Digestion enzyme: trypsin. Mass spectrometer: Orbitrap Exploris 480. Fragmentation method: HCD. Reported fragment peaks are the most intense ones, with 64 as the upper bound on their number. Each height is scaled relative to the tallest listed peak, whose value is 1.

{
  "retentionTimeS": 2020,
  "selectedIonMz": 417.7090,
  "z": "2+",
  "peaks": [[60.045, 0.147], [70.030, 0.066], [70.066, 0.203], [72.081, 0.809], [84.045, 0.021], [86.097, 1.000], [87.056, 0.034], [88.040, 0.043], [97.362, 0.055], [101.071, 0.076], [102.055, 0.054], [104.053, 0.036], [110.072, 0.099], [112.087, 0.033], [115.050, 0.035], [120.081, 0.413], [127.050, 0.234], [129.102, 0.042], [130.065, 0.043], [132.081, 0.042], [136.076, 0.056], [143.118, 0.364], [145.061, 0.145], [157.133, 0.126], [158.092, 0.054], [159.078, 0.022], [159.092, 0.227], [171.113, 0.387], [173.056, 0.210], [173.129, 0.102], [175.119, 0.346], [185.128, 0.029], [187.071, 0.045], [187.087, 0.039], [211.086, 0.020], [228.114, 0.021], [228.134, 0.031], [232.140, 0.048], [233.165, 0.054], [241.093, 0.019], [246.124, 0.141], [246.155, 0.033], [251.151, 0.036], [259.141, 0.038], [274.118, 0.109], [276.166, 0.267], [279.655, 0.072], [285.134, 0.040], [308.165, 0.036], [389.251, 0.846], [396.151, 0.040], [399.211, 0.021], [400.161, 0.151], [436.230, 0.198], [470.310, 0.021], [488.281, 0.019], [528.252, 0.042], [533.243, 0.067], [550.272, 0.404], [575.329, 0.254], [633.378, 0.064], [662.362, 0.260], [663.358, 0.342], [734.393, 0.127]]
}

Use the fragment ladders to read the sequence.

The uncharged mass of the precursor at m/z 417.7090 (2+) is 833.403 Da.

y series, reading in from the C-terminus, initial value water plus a proton (19.018):
y1 175.119: +156.101 = R
y2 276.166: +101.047 = T
y3 389.251: +113.085 = L/I
y4 575.329: +186.078 = W
y5 662.362: +87.033 = S
Beyond the last y ion, up to the whole peptide (MH+): 172.05 = a gap that could be D + G

Reading, N- to C-terminus: {172.05}SWLTR (unresolved stretches are given as masses). L = Leu or Ile.

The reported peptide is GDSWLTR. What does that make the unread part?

The gap of 172.05 is GD, calculated 172.048.
Peptide mass: 833.403 Da (calculated).

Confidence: very high
Marked peaks: immonium S 60.045, immonium L/I 86.097, immonium D 88.040, immonium R-NH3 112.087, a2 145.061, y1-NH3 158.092, immonium W 159.092, b2 173.056, y1 175.119, y2-NH3 259.141, y2 276.166, y4-NH3^2 279.655, y3 389.251, y4 575.329, y5 662.362